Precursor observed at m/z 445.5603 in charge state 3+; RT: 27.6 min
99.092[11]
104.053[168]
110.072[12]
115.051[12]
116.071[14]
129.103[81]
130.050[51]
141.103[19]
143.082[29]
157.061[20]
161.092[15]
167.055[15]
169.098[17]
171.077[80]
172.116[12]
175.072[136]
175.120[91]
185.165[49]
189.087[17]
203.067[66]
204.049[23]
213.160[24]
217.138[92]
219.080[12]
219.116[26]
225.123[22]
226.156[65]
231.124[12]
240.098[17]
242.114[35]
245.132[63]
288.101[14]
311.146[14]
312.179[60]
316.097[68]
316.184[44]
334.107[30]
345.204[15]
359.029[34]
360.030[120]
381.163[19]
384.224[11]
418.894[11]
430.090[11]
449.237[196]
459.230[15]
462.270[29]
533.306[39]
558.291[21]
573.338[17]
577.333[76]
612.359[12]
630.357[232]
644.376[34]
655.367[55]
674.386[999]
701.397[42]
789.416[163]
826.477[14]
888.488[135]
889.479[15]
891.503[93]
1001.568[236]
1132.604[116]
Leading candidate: DSMLVDPKHHR
Estimated probability: 0.99
PTMs: none; Elemental formula: C56H91N19O17S; Explained intensity: 68%; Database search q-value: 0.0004; Source protein: Vigilin (HDLBP, Q00341); Location: 803-813; Precursor neutral mass: 1333.659 Da; Order taken from the database: D1-S2
Interpreted peaks: 674.386 y5; 1001.568 y8; 449.237 y3; 104.053 immonium M; 789.416 y6; 175.072 a2; 888.488 y7; 1132.604 y9; 217.138 internal ML-CO; 175.120 y1; 577.333 y4; 316.097 b3-H2O; 203.067 b2; 226.156 internal PK; 245.132 internal ML; 312.179 y2; 185.165 internal LV-CO; 334.107 b3; 213.160 internal LV; 225.123 y3²⁺; 558.291 y9-NH3²⁺; 459.230 internal MLVD; 219.080 internal SM; 110.072 immonium H

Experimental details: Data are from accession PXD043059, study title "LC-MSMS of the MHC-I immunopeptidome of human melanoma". The analysed material came from Homo sapiens. Sample conditions: extract: MHC class I immunoprecipitated peptides. Note that the peptides were measured with no protease digestion. Instrument: orbitrap.